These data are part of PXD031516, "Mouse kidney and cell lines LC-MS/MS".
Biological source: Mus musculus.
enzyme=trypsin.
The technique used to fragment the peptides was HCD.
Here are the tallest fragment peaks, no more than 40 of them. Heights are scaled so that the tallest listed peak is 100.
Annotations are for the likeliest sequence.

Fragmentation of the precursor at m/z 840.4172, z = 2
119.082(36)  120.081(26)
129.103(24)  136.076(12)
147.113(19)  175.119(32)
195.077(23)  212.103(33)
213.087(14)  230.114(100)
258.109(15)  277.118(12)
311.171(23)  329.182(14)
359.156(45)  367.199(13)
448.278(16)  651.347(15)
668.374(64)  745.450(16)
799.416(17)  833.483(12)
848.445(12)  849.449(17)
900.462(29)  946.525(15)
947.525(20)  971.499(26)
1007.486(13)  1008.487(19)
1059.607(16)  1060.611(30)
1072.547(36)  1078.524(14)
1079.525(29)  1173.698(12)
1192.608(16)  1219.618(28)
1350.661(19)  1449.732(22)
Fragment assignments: 230.114 is b2, 668.374 is y6, 1072.547 is y10, 212.103 is b2-H2O, 175.119 is y1, 900.462 is y8, 1219.618 is y11, 971.499 is y9, 120.081 is Imm-F, 311.171 is b3-H2O, 1449.732 is y13, 1350.661 is y12, 799.416 is y7, 651.347 is y6-NH3, 213.087 is b2-NH3, 329.182 is b3
ID: QTVMFTATMPPAVER as its M+1 isotope
How sure: very likely, 90%
Matched intensity: 52%; Bond coverage: 9 of 14; Residues the ladder does not order: Q1-T2, P10-E14
Further peaks fit a co-eluting peptide: TQEFILNSPTVTSIK, charge 2, m/z 839.46; its peaks: 147.113 is y1, 359.156 is b3, 448.278 is y4, 745.450 is y7, 946.525 is y9, 1059.607 is y10